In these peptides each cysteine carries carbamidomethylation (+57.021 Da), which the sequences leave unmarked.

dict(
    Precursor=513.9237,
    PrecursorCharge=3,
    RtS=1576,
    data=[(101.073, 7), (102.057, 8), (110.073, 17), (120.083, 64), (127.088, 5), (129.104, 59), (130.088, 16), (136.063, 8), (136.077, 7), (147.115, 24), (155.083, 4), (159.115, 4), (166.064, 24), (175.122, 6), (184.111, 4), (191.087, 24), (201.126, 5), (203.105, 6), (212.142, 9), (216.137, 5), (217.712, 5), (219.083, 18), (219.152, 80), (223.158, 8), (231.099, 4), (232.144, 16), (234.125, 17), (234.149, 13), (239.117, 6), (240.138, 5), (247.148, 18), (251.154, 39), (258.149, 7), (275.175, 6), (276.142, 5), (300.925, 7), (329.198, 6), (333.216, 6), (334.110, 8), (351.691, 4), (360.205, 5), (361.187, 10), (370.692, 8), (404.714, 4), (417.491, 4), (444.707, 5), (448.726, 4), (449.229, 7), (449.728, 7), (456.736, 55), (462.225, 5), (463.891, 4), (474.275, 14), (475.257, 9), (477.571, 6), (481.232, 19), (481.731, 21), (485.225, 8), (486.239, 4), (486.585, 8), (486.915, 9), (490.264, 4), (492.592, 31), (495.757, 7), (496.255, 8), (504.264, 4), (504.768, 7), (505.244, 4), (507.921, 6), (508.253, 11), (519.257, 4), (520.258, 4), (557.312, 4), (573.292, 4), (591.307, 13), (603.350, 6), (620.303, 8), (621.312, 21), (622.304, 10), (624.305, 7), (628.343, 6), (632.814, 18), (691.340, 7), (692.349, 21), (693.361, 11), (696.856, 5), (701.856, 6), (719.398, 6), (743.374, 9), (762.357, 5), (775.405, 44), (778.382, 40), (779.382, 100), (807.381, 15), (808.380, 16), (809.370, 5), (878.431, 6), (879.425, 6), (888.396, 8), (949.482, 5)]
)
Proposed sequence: M[+15.9949]KWETEKEEVSK
Probability correct: 0.90
Theoretical neutral mass: 1538.7287 Da; Share of listed intensity explained: 21%; Backbone bonds with an ion: 9 of 11; Neutral mass: 1538.749 Da; Stretches of unproven order: T5-E6
Fragment ions:
  147.115 y1
  234.149 y2
  333.216 y3
  591.307 y5
  719.398 y6
  360.205 y6^2
  949.482 y8
  475.257 y8^2
  632.814 y10^2
  696.856 y11^2
  276.142 b2
  462.225 b3
  129.104 y1-H2O
  130.088 y1-NH3
  216.137 y2-H2O
  573.292 y5-H2O
  351.691 y6-NH3^2
  624.305 y10-NH3^2
  212.142 b2-CH4SO
  492.592 precursor-CH4SO^3
  507.921 precursor-H2O^3
  508.253 precursor-NH3^3
  102.057 immonium E
Probably mixed in: M[+15.9949]ADAM[+15.9949]IEGR, charge 2, m/z 513.23; its peaks: y1 175.122, b2 219.083, y2 232.144, b3 334.110, y3 361.187, y4 474.275, y5 621.312, y6 692.349, y7 807.381

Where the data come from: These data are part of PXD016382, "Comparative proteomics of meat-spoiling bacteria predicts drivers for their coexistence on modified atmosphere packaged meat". The sample: material: bacterial cells; medium: meat simulation medium; time: exponential growth phase. The proteins had been digested by trypsin. Peptides were fragmented with HCD and the spectra were recorded on Q Exactive HF-X.